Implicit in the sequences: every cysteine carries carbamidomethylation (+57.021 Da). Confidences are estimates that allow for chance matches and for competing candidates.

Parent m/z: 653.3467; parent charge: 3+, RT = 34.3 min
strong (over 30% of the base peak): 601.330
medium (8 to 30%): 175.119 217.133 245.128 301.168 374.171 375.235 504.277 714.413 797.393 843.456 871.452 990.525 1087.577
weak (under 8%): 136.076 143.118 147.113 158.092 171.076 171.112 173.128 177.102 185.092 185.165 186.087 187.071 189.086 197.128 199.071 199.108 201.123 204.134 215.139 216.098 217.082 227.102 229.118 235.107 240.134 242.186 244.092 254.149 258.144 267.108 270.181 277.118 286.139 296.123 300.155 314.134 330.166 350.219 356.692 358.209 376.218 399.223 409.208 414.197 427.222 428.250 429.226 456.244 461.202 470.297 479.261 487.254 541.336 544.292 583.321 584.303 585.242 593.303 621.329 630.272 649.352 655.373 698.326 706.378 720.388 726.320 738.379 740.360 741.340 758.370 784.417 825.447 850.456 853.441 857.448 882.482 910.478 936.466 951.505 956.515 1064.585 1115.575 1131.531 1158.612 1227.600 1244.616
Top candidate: IKLDANESPFELPESIR (confidence 99%)
Modified residues: none | Bond coverage: 13 of 16 | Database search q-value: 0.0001 | Source protein: Histidinol-phosphate aminotransferase (hisC, A3DJF2) | Residues whose order the peaks leave open: I1-K2, L3-D4, S15-I16
Fragment assignments: 158.09: y1-NH3; 173.13: internal-SI-CO; 175.12: y1; 185.09: internal-SP; 186.09: internal-AN; 187.07: internal-DA; 189.09: internal-ES-CO; 199.07: internal-ES-H2O; 199.11: internal-PE-CO; 201.12: internal-SI; 216.10: internal-NE-CO; 217.08: internal-ES; 217.13: internal-PF-CO; 227.10: internal-PE; 229.12: internal-LD; 242.19: b2; 244.09: internal-NE; 245.13: internal-PF; 277.12: internal-FE; 296.12: internal-ESP-H2O; 300.16: internal-LDA; 301.17: y5²⁺; 314.13: internal-ESP; 330.17: internal-ESI; 358.21: y3-NH3; 374.17: internal-PFE; 375.24: y3; 414.20: internal-LDAN; 427.22: b8-H2O²⁺; 428.25: internal-KLDA; 461.20: internal-ESPF; 470.30: b4; 487.25: y4-NH3; 504.28: y4; 541.34: b5; 544.29: y9²⁺; 583.32: y5-H2O; 584.30: y5-NH3; 601.33: y5; 655.37: b6; 714.41: y6; 784.42: b7; 825.45: y7-H2O; 843.46: y7; 853.44: b8-H2O; 871.45: b8; 990.53: y8; 1087.58: y9; 1115.58: b10; 1244.62: b11
Another precursor seems to contribute: VIHENFGIVEGLM[+15.9949]TTVHATTATQK, 4+, precursor 654.09. Ions: 147.11: y1; 350.22: b3; 376.22: y3; 479.26: b4; 593.30: b5; 649.35: y6; 720.39: y7; 797.39: b7; 857.45: y8; 910.48: b8; 956.52: y9; 1158.61: y11

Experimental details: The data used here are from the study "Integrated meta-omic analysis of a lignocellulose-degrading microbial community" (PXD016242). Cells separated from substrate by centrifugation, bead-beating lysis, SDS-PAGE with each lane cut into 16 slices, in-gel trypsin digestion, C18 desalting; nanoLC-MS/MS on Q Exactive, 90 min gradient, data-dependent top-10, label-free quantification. Conditions of this sample: organism: SEM1b microbial consortium (Ruminiclostridium thermocellum, Coprothermobacter proteolyticus, Methanothermobacter thermautotrophicus and others); material: cells from culture; medium: spruce cellulose medium; time: 13 h. The sample was digested using trypsin. Note that the data were acquired on Q Exactive with HCD fragmentation.